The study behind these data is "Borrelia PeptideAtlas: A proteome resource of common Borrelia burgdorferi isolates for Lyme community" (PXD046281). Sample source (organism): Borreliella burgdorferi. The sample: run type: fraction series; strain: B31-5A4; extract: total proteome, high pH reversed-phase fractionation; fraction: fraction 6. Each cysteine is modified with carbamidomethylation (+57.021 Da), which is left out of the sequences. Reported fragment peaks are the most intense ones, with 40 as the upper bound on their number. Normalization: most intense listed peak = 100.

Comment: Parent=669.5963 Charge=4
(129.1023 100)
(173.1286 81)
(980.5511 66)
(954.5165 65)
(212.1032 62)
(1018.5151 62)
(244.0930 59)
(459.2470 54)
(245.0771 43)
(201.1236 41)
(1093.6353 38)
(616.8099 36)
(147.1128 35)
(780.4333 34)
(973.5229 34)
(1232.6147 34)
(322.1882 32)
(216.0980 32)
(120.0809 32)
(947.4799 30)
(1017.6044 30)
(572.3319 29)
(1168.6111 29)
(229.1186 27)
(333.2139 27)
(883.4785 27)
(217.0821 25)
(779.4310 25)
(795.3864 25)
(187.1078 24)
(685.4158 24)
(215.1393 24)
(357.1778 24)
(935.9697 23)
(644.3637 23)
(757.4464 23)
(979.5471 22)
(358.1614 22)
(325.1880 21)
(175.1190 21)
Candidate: SLSKVELSELDEIDVADM(ox)LLHFR
Probability correct: 99%
Other possibilities: none in contention
Mods: oxidation on M18
Formula: C117H191N29O40S
Matched intensity: 56%
Neutral mass: 2674.356 Da
Order not shown by the fragments: S1-L2, S3-E6, S8-E9, D11-I13, D14-V15, D17-M18
Peak annotations: [(175.1190, "y1"), (322.1882, "y2"), (459.2470, "y3"), (572.3319, "y4"), (685.4158, "y5"), (947.4799, "y7"), (1018.5151, "y8"), (1232.6147, "y10"), (616.8099, "y10 2+"), (795.3864, "y13 2+"), (201.1236, "b2"), (644.3637, "b6"), (757.4464, "b7"), (973.5229, "b9"), (883.4785, "y7-CH4SO"), (954.5165, "y8-CH4SO"), (1168.6111, "y10-CH4SO"), (173.1286, "a2"), (217.0821, "internal SE"), (229.1186, "internal VE"), (245.0771, "internal DE"), (358.1614, "internal ELD"), (120.0809, "imm(F)")]